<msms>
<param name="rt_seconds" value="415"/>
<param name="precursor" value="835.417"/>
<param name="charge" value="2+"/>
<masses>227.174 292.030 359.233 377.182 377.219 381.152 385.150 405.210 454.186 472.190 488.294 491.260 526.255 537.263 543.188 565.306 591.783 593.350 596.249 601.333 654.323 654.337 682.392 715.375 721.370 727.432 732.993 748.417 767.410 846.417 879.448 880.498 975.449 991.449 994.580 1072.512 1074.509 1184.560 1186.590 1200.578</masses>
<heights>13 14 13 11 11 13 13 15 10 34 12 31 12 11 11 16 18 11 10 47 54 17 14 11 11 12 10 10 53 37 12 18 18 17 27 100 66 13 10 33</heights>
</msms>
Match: LIDQQPEMNPVETR 0.99
Elemental formula: C70H116N20O25S | Monoisotopic mass: 1668.8141 Da | Cleavages seen: 8 of 13 | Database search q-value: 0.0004 | Source protein: G1/S-specific cyclin CLN2 (CLN2, P20438) | Position in protein: 61-74 | Observed mass: 1668.819 Da | Residues whose order the peaks leave open: D3-Q4, P10-V11, E12-R14
Peaks accounted for:
227.174,b2
405.210,y3
472.190,int(PEMN)
591.783,y10-H2O²⁺
601.333,y5
715.375,y6
846.417,y7
975.449,y8
1072.512,y9
1200.578,y10

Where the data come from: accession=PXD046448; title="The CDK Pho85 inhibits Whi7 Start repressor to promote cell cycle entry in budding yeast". Sample from Saccharomyces cerevisiae. Sample details: genotype: wild type. Digestion was done with trypsin.